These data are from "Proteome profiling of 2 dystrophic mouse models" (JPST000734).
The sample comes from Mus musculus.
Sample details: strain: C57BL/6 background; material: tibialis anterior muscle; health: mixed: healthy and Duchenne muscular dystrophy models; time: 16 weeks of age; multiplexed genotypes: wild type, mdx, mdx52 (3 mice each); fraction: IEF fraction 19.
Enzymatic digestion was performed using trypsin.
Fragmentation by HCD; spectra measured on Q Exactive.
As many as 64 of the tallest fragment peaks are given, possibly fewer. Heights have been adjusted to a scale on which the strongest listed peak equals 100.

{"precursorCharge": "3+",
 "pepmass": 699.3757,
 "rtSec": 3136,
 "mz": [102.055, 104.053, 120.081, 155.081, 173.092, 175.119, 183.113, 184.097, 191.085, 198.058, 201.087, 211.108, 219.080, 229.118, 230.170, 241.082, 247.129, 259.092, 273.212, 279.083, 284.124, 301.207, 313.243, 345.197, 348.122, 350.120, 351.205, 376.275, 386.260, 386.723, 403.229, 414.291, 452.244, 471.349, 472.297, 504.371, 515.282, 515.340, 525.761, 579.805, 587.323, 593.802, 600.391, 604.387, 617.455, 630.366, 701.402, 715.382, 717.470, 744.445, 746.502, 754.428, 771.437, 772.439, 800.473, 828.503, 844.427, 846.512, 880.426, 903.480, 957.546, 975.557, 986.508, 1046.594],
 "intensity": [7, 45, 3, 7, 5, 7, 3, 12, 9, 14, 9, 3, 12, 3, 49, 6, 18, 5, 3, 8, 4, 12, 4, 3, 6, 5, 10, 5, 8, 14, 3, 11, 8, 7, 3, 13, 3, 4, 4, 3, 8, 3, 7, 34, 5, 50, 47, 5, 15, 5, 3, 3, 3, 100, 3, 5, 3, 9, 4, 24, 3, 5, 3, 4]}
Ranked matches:
1. (tmt)-AITDAAMM(ox)AEELK(succ)K(tmt), 0.90
Modifications: a TMT 6/10/11-plex tag on the N-terminus, oxidation on M8, succinylation on K13 and a TMT 6/10/11-plex tag on K14; Calculated mass: 2095.0947 Da; Mass error: +5.1 ppm; Share of listed intensity explained: 72%; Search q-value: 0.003; Residues whose order the peaks leave open: none
Ions assigned:
- 772.439: b6
- 630.366: b4
- 230.170: tag ion
- 701.402: b5
- 104.053: Imm-M
- 604.387: y2
- 903.480: b7
- 717.470: y3
- 219.080: int(M(ox)A)
- 301.207: b1
- 414.291: b2
- 201.087: int(AE)
- 846.512: y4
- 191.085: int(M(ox)A-CO)
- 279.083: int(MM(ox))
- 102.055: Imm-E
- 241.082: int(EE-H2O)
- 348.122: int(M(ox)AE)
- 828.503: y4-H2O
- 173.092: int(AE-CO)
- 376.275: y1
- 975.557: y5
- 259.092: int(EE)
- 350.120: int(AMM(ox))
- 744.445: a6
- 1046.594: y6
- 515.340: b3
- 273.212: a1
- 754.428: b6-H2O
- 957.546: y5-H2O
- 515.282: y6-NH3++